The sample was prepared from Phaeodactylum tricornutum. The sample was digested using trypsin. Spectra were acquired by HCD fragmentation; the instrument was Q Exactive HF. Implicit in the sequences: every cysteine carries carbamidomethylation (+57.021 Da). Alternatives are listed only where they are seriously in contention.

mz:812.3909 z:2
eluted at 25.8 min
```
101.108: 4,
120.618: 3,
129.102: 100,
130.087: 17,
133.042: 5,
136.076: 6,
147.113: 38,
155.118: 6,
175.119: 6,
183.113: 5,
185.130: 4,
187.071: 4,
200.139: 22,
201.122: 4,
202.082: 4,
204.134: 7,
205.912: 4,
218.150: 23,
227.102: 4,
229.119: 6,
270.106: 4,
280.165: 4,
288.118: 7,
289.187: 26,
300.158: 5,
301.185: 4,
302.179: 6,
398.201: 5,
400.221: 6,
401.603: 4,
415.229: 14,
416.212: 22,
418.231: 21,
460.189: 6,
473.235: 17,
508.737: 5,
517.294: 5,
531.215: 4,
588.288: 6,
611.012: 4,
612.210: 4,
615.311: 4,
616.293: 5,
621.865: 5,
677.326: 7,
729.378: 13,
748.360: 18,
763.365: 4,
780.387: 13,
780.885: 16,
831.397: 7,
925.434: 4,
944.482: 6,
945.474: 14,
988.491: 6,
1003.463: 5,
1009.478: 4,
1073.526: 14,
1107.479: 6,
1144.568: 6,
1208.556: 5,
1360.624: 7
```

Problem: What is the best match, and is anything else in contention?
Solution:
  KATDAELM[+15.9949]ACVEAAK: 0.99

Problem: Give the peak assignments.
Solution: 101.108 (a1), 129.102 (y1-H2O), 130.087 (y1-NH3), 133.042 (Imm-C(cam)), 147.113 (y1), 183.113 (b2-NH3), 187.071 (int. DA), 200.139 (b2), 201.122 (y2-NH3), 218.150 (y2), 229.119 (int. VE), 270.106 (int. ATD-H2O), 288.118 (int. ATD), 289.187 (y3), 301.185 (b3), 398.201 (b4-H2O), 400.221 (y4-H2O), 416.212 (b4), 418.231 (y4), 517.294 (y5), 616.293 (b6), 677.326 (y6), 729.378 (b7), 748.360 (y7), 780.387 (precursor-CH4SO(2+)), 780.885 (precursor-CH4SO(2+)+i), 831.397 (y8-CH4SO), 944.482 (y9-CH4SO), 1073.526 (y10-CH4SO), 1107.479 (b10), 1144.568 (y11-CH4SO), 1208.556 (y11)

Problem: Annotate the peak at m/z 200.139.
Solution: The identity of the m/z 200.139 peak is b2: the first 2 residues (KA), charge 1+.

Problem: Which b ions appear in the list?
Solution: b2, b3, b4, b6, b7 and b10.

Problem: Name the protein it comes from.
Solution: Uncharacterized protein (PTTT1_LOCUS3640, A0A8J9X0G5), residues 64 to 78.